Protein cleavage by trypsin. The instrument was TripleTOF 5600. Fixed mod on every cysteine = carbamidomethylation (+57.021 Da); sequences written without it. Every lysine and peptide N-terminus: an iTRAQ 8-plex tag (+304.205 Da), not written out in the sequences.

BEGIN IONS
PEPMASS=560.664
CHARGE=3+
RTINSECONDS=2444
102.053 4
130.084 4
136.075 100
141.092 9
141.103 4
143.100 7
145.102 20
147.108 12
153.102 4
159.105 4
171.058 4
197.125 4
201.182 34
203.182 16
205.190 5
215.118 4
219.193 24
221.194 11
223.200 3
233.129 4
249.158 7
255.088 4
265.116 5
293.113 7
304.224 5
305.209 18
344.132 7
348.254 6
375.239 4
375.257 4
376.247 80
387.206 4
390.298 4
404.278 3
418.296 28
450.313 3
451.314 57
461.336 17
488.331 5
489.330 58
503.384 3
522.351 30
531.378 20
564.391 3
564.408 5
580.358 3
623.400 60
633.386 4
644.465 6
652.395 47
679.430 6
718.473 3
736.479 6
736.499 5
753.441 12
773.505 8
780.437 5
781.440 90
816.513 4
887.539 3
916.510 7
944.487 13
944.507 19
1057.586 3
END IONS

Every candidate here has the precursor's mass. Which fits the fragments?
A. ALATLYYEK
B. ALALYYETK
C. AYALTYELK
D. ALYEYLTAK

D
The counts of b and y ions that match are 4 for A, 3 for B, 3 for C and 10 for D.

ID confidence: high, 99%
Fragment matches: [(136.075, "immonium Y"), (265.116, "internal YE-28"), (293.113, "internal YE"), (305.209, "whole tag"), (348.254, "a1"), (376.247, "b1"), (451.314, "y1"), (461.336, "a2"), (489.330, "b2"), (522.351, "y2"), (623.400, "y3"), (652.395, "b3"), (718.473, "y4-18"), (736.479, "y4"), (753.441, "a4"), (781.440, "b4"), (944.507, "b5"), (1057.586, "b6")]